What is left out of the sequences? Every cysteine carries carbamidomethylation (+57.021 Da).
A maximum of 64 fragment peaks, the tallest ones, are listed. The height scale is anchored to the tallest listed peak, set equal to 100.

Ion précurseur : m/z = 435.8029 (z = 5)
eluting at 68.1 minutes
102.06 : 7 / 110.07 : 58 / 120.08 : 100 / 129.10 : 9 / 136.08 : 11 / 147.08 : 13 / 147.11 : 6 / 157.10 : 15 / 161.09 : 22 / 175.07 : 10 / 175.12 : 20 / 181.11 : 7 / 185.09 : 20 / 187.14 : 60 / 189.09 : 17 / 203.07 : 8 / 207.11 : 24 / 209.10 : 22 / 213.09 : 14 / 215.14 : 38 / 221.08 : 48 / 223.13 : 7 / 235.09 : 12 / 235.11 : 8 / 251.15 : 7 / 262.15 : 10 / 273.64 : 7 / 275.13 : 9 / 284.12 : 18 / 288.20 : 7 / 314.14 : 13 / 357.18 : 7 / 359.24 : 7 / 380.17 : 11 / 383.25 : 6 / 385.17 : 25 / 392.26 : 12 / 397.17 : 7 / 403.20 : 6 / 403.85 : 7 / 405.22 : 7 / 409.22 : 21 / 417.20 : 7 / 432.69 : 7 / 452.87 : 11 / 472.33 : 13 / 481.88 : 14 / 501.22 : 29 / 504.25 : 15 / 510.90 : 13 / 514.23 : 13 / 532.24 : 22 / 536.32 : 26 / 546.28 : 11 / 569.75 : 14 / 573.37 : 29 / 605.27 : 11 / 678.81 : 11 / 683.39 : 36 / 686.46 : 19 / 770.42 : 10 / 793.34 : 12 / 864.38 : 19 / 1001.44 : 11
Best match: TPDAFISSFAHHASCHFSR (0.99)
Molecular formula: C96H135N29O28S; Calculated monoisotopic mass: 2173.9752 Da; Precursor mass error: +1.3 ppm; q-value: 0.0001; Organism: Homo sapiens
Peaks accounted for:
102.06 : 7 "unassigned" / 110.07 : 58 "imm. H" / 120.08 : 100 "imm. F" / 129.10 : 9 "unassigned" / 136.08 : 11 "unassigned" / 147.08 : 13 "SS-CO internal" / 147.11 : 6 "unassigned" / 157.10 : 15 "unassigned" / 161.09 : 22 "unassigned" / 175.07 : 10 "SS internal" / 175.12 : 20 "y(1)" / 181.11 : 7 "AH-CO internal" / 185.09 : 20 "unassigned" / 187.14 : 60 "unassigned" / 189.09 : 17 "unassigned" / 203.07 : 8 "unassigned" / 207.11 : 24 "SF-CO internal" / 209.10 : 22 "AH internal" / 213.09 : 14 "PD internal" / 215.14 : 38 "unassigned" / 221.08 : 48 "unassigned" / 223.13 : 7 "unassigned" / 235.09 : 12 "unassigned" / 235.11 : 8 "SF internal" / 251.15 : 7 "unassigned" / 262.15 : 10 "y(2)" / 273.64 : 7 "y(4)^2" / 275.13 : 9 "HH internal" / 284.12 : 18 "PDA internal" / 288.20 : 7 "unassigned" / 314.14 : 13 "b(3)" / 357.18 : 7 "a(4)" / 359.24 : 7 "unassigned" / 380.17 : 11 "y(9)^3" / 383.25 : 6 "unassigned" / 385.17 : 25 "b(4)" / 392.26 : 12 "unassigned" / 397.17 : 7 "y(6)^2" / 403.20 : 6 "unassigned" / 403.85 : 7 "y(10)^3" / 405.22 : 7 "unassigned" / 409.22 : 21 "y(3)" / 417.20 : 7 "AHHA internal" / 432.69 : 7 "y(7)^2" / 452.87 : 11 "y(11)^3" / 472.33 : 13 "unassigned" / 481.88 : 14 "y(12)^3" / 501.22 : 29 "y(8)^2" / 504.25 : 15 "a(5)" / 510.90 : 13 "y(13)^3" / 514.23 : 13 "b(5)-H2O" / 532.24 : 22 "b(5)" / 536.32 : 26 "unassigned" / 546.28 : 11 "y(4)" / 569.75 : 14 "y(9)^2" / 573.37 : 29 "unassigned" / 605.27 : 11 "y(10)^2" / 678.81 : 11 "y(11)^2" / 683.39 : 36 "unassigned" / 686.46 : 19 "unassigned" / 770.42 : 10 "unassigned" / 793.34 : 12 "y(6)" / 864.38 : 19 "y(7)" / 1001.44 : 11 "y(8)"
Likely also present: SPLTLALR, charge 2, m/z 435.78; its peaks: b(2) 185.09, y(2) 288.20, y(3) 359.24, y(4) 472.33, y(5) 573.37, y(6) 686.46

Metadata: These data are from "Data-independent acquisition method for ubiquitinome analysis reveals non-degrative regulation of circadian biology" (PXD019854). The sample analysed here came from Homo sapiens. Experimental condition: strain: U2OS; material: cells; treatment: MG132 (proteasome inhibitor); dose: 10 µM; time: 4 h; medium: DMEM with 10% fetal bovine serum; extract: diGly (K-ε-GG) antibody enrichment; fraction: pool P2. Digestion of the proteins employed trypsin. Spectra were acquired by HCD fragmentation; the instrument was Q Exactive.